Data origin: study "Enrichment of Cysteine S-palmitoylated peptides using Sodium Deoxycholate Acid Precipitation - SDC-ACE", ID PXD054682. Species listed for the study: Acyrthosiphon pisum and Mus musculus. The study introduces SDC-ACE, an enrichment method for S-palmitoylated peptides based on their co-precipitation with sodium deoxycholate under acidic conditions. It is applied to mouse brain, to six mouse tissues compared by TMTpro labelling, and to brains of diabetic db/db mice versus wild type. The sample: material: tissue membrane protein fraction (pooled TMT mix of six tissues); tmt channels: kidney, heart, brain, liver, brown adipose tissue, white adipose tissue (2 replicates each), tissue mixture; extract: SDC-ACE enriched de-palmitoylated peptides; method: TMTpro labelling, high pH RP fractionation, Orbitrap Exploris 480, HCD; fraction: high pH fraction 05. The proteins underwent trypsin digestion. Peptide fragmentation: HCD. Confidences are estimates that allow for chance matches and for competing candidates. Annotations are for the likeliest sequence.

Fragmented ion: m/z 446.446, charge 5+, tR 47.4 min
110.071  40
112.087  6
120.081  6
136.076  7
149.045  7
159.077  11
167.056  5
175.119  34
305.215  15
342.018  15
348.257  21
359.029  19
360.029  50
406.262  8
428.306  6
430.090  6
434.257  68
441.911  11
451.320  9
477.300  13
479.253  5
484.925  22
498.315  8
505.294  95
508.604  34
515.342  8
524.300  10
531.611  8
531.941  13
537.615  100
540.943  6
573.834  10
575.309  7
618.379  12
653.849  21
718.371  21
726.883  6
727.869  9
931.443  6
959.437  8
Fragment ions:
| m/z | ion |
|---|---|
| 175.12 | y1 |
| 515.34 | y4 |
| 441.91 | y11(3+) |
| 726.88 | y12(2+) |
| 484.93 | y12(3+) |
| 508.60 | y13(3+) |
| 537.62 | y14(3+) |
| 575.31 | y15(3+) |
| 434.26 | b1 |
| 505.29 | b2 |
| 618.38 | b3 |
| 498.32 | y4-NH3 |
| 524.30 | y9-NH3(2+) |
| 573.83 | y10-NH3(2+) |
| 653.85 | y11-NH3(2+) |
| 718.37 | y12-NH3(2+) |
| 406.26 | a1 |
| 477.30 | a2 |
| 159.08 | SA internal |
| 110.07 | imm H |
| 112.09 | imm R-NH3 |
| 305.22 | tag ion |
Suggested sequence: (+304.21)-EALSAEC(+57.02)VRANAHALRR (prob. 99%)
Formula: C86[13C]7H159N31[15N]2O28S; Cleavages seen: 8 of 16; Source protein: Tyrosine--tRNA ligase, mitochondrial (Yars2, Q8BYL4); Species: Mus musculus; Residues the ladder does not order: C7-H13, A14-R16